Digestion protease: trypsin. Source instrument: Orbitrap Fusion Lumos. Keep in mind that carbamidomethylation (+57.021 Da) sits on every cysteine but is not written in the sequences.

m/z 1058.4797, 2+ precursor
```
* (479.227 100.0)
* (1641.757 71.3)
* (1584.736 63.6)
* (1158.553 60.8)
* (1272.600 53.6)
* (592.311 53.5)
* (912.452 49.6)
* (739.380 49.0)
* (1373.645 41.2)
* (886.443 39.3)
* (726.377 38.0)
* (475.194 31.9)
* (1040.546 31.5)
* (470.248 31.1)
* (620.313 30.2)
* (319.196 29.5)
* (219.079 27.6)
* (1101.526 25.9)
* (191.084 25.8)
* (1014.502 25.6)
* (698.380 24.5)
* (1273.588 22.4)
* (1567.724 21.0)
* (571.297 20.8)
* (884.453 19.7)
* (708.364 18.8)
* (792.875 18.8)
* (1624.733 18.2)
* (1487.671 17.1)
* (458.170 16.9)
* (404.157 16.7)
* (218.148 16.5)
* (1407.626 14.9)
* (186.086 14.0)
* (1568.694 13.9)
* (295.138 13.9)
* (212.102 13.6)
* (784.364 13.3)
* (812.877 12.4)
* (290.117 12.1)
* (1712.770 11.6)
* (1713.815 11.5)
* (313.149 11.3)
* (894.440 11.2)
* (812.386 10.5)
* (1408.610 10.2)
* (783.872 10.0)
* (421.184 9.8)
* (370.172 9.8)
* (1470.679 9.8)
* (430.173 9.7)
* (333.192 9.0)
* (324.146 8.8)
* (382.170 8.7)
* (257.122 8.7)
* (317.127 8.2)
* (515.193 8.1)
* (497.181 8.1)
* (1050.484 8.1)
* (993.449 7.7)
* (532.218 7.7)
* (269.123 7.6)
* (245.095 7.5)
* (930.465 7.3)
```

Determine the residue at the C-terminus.
Lysine (K)

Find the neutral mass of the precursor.
Using (m/z − 1.00728) × 2, the mass is 2114.945 Da.

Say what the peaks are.
- y2, 218.148
- y3, 319.196
- y4, 479.227
- y5, 592.311
- y6, 739.380
- y7, 886.443
- y8, 1014.502
- y9, 1101.526
- y10, 1158.553
- y11, 1272.600
- y12, 1373.645
- y13, 1487.671
- y14, 1584.736
- y14(2+), 792.875
- y15, 1641.757
- b2, 219.079
- b3, 290.117
- b4, 404.157
- b5, 475.194
- b6, 532.218
- y13-NH3, 1470.679
- y14-NH3, 1567.724
- y14-H2O(2+), 783.872
- y14-NH3(2+), 784.364
- y15-NH3, 1624.733
- y15-H2O(2+), 812.386
- y15-NH3(2+), 812.877
- b5-NH3, 458.170
- b6-NH3, 515.193
- a2, 191.084
- int AN, 186.086
- int PN, 212.102
- int ANA, 257.122
- int GPN, 269.123
- int PNT-H2O, 295.138
- int PNT, 313.149
- int MAN, 317.127
- int GPNT, 370.172

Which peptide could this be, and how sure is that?
SMANAGPNTNGSQFFICTAK (confidence 99%)

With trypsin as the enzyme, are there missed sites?
None were missed.